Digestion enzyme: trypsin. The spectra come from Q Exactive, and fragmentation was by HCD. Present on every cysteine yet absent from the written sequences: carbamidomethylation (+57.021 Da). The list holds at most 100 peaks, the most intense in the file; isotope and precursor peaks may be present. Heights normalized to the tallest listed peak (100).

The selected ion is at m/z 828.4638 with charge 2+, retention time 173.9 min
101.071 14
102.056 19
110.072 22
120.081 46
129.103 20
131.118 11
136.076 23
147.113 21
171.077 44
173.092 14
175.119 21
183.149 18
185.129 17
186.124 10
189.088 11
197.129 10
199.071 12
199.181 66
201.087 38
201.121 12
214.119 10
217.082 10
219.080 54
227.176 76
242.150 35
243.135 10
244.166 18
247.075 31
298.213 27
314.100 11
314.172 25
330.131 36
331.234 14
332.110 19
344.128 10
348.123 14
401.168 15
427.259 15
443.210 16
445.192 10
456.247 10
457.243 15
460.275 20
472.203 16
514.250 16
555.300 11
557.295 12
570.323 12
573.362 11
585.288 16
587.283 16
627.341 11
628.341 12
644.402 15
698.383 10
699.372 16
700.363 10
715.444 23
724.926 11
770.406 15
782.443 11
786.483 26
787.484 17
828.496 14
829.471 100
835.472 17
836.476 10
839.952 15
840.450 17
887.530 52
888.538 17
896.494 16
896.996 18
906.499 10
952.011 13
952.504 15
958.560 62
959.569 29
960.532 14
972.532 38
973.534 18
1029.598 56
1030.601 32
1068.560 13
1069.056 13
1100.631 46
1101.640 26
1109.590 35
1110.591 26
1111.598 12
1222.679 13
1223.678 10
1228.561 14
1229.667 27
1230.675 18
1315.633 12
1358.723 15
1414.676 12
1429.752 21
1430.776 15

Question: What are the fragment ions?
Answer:
147.113	y1 +K
331.234	y3 +AL
460.275	y4 +E
573.362	y5 +I
644.402	y6 +A
715.444	y7 +A
786.483	y8 +A
887.530	y9 +T
958.560	y10 +A
1029.598	y11 +A
1100.631	y12 +A
1229.667	y13 +E
1358.723	y14 +E
1429.752	y15 +A
227.176	b2 +LL
298.213	b3 +A
427.259	b4 +E
627.341	b6 +EA
698.383	b7 +A
129.103	y1-H2O
199.181	a2
214.119	AAA internal
314.172	LAE internal
330.131	AEE internal
401.168	AEEA internal
102.056	immonium E
787.484	y8 13C
888.538	y9 13C
959.569	y10 13C
1030.601	y11 13C
1101.640	y12 13C
1230.675	y13 13C

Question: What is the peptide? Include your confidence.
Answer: LLAEEAAATAAAIEALK
ID confidence: 0.99
Looks chimeric with: DMTSEQLDDILLHHTEIVFAR (3+), giving y1 175.119, b2 247.075, b3 348.123, y7 835.472, y8 972.532, y9 1109.590, y10 1222.679